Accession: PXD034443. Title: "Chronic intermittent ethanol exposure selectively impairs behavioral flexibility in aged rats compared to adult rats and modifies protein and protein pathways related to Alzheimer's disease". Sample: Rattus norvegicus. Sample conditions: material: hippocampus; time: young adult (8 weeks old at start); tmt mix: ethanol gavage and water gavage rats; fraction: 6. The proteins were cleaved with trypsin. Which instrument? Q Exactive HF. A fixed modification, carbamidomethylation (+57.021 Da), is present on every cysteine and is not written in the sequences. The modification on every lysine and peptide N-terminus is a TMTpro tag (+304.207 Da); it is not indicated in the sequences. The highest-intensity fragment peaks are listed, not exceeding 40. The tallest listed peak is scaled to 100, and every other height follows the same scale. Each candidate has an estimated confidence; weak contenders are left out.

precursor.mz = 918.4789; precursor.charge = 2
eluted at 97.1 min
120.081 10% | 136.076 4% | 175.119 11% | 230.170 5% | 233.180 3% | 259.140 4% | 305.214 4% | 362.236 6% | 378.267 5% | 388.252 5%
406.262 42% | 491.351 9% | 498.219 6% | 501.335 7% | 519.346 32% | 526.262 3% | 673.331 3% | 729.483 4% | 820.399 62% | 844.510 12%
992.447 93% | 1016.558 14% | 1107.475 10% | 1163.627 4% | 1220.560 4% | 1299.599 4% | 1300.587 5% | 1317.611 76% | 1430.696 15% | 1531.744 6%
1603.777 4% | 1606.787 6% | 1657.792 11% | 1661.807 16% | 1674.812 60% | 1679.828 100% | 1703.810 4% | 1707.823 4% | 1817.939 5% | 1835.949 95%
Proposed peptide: TIPIDGDFFSYTR
Reliability: confident
Chemical formula: C79[13C]7H127N17[15N]2O25
Calculated monoisotopic mass: 1834.9426 Da
Mass error: +0.3 ppm
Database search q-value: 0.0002
Protein match: Aldehyde dehydrogenase, mitochondrial (Aldh2, P11884)
Position in protein: 162-174
Observed mass: 1834.943 Da
Labelled peaks: 120.08 = Imm-F; 136.08 = Imm-Y; 175.12 = y1; 259.14 = y2-NH3; 305.21 = whole tag; 378.27 = a1; 406.26 = b1; 491.35 = a2; 498.22 = internal PIDGD; 501.34 = b2-H2O; 519.35 = b2; 526.26 = y4; 673.33 = y5; 729.48 = b4; 820.40 = y6; 844.51 = b5; 992.45 = y8; 1016.56 = b7; 1107.48 = y9; 1163.63 = b8; 1220.56 = y10; 1299.60 = y11-H2O; 1300.59 = y11-NH3; 1317.61 = y11; 1430.70 = y12; 1835.95 = precursor